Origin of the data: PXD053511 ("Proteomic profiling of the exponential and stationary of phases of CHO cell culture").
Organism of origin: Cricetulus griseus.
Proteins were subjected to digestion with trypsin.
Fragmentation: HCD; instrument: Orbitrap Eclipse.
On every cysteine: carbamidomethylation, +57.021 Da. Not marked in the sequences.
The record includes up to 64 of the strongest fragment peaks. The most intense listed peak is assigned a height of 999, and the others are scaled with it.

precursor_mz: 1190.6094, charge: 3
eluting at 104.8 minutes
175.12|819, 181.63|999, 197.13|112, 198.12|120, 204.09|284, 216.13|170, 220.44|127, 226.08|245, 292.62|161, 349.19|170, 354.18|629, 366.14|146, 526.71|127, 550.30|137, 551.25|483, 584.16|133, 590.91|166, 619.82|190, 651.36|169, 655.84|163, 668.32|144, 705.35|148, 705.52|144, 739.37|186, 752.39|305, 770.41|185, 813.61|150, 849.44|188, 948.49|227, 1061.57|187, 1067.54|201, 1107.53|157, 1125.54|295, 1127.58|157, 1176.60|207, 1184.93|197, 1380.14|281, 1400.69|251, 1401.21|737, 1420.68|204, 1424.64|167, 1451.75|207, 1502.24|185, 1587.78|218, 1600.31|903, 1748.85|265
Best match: [Formyl]-QSKPVTTPEEIAQVATISANGDKDIGNIISDAMK
Est. probability: 30%
Competing matches: QS[Formyl]KPVTTPEEIAQVATISANGDKDIGNIISDAMK, 10%
The fragments leave the site open.
Marked peaks (top candidate):
197.13: int(PV)
198.12: int(SK-H2O)
216.13: int(SK)
226.08: b2-H2O+
349.19: y3+
354.18: b3-H2O+
550.30: b5-H2O+
551.25: y5+
619.82: b11++
668.32: int(PEEIAQ)
752.39: b7-H2O+
770.41: b7+
948.49: y9+
1061.57: y10+
1067.54: b21-NH3++
1107.53: b10-H2O+
1125.54: b10+
1176.60: y11+
1184.93: p-NH3+++
1748.85: y17+